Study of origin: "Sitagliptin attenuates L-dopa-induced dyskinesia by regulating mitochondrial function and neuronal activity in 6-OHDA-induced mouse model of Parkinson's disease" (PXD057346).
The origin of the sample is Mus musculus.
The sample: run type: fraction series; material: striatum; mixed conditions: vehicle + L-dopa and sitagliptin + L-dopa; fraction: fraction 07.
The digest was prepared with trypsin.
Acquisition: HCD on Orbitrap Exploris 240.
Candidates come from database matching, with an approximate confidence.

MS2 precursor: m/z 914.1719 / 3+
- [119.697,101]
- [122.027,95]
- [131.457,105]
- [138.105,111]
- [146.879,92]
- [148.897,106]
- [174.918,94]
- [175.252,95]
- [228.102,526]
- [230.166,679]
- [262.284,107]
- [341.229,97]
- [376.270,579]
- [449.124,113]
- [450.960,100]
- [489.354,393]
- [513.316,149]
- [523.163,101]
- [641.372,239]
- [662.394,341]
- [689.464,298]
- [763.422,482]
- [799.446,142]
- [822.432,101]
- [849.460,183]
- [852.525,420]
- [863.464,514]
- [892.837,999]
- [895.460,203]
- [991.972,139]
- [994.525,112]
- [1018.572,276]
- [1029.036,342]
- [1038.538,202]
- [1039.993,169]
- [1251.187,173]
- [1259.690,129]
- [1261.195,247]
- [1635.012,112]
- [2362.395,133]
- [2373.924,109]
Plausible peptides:
1) [TMT6plex]-M[Oxidation]LSQPLK[TMT6plex]DSDAEVYSIIK[TMT6plex]	probable, 90%
Formula: C114[13C]12H209N24[15N]3O37S
Theoretical neutral mass: 2739.5337 Da
Precursor error: -14.5 ppm
Explained intensity: 45%
Bonds covered: 6 of 17
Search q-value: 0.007
Taxon: Mus musculus
Measured neutral mass: 2739.494 Da
Peak assignments: 230.166 cleaved tag, 376.270 y1, 489.354 y2, 513.316 b3-CH4SO, 641.372 b4-CH4SO, 689.464 y4, 822.432 b11-NH3^2+, 852.525 y5, 892.837 precursor-CH4SO^3+, 895.460 b12^2+, 1018.572 y14^2+